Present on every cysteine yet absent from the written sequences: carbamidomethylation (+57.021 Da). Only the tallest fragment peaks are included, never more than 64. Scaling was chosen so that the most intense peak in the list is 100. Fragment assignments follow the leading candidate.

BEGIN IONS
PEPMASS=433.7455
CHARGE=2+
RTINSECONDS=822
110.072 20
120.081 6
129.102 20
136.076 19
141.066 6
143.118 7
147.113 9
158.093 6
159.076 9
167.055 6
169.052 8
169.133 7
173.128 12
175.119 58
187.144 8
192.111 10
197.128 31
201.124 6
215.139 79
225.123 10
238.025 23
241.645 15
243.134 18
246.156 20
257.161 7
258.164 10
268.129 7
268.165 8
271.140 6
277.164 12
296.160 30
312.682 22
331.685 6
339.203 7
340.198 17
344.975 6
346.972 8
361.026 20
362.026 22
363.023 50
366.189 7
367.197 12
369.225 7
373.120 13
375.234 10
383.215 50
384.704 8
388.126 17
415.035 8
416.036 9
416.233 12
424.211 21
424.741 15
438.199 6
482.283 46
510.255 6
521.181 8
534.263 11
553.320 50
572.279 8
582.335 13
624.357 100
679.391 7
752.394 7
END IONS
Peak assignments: 175.119 [y1+ +R], 246.156 [y2+ +A], 383.215 [y3+ +H], 482.283 [y4+ +V], 241.645 [y4++], 553.320 [y5+ +A], 277.164 [y5++], 624.357 [y6+ +A], 312.682 [y6++], 369.225 [y7++ +L], 243.134 [b2+ +EL], 158.093 [y1-NH3+], 366.189 [y3-NH3+], 225.123 [b2-H2O+], 296.160 [b3-H2O+], 367.197 [b4-H2O+], 215.139 [a2+], 424.741 [p-H2O++], 110.072 [Imm-H]
Interpretation: ELAAVHAR, 0.99
PTMs: none
Chemical formula: C37H63N13O11
Backbone bonds with an ion: 7 of 7
Protein's organism: Phaffia rhodozyma
Neutral mass: 865.476 Da
Order not shown by the fragments: none

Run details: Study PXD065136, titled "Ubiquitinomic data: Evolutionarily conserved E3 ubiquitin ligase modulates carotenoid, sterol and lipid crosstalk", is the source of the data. Origin (species): Phaffia rhodozyma. Experimental condition: strain: CBS 6938; genotype: wild type; material: cells; time: 12 h culture; extract: K-ε-GG ubiquitin remnant peptide enrichment. Proteins were subjected to digestion with trypsin. MS/MS on Q Exactive HF-X, fragmentation by HCD.